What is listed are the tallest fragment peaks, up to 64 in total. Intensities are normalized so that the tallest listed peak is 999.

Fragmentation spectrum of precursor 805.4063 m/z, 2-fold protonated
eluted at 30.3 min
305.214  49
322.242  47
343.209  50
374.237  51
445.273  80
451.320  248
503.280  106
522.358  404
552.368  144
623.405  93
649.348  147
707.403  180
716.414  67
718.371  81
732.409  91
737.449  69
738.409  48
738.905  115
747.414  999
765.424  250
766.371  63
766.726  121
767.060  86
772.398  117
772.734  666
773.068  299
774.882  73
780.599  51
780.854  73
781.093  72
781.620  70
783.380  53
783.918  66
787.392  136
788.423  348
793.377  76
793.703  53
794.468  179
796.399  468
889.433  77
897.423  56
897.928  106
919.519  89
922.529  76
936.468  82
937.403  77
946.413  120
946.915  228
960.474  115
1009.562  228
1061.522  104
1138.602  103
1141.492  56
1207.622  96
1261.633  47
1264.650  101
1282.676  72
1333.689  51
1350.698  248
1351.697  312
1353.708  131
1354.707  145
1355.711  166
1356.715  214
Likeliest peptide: [TMTpro]-S[Phospho]ESQGNATK[TMTpro] (99%)
Modified residues: a TMTpro tag on the N-terminus, phosphorylation on S1 and a TMTpro tag on K9 | Molecular formula: C51[13C]14H111N14[15N]4O26P | Theoretical neutral mass: 1608.8006 Da | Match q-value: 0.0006 | Source protein: Sister chromatid cohesion protein PDS5 homolog A (Pds5a, Q6A026) | Location: 1274-1282 | Taxon: Mus musculus | Neutral mass: 1608.798 Da | Order taken from the database: none
Peak labels:
* 305.21 = tag ion
* 451.32 = y1
* 503.28 = b2-H3PO4
* 552.37 = y2
* 623.41 = y3
* 718.37 = b4-H3PO4
* 737.45 = y4
* 794.47 = y5
* 796.40 = parent-H2O(2+)
* 889.43 = b6-H3PO4
* 922.53 = y6
* 960.47 = b7-H3PO4
* 1009.56 = y7
* 1061.52 = b8-H3PO4
* 1138.60 = y8
* 1141.49 = b8-H2O

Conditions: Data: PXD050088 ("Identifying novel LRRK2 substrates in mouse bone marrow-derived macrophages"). Sample from Mus musculus. Sample details: material: bone marrow-derived macrophages. The sample was digested using trypsin. Acquired on Orbitrap Eclipse with CID.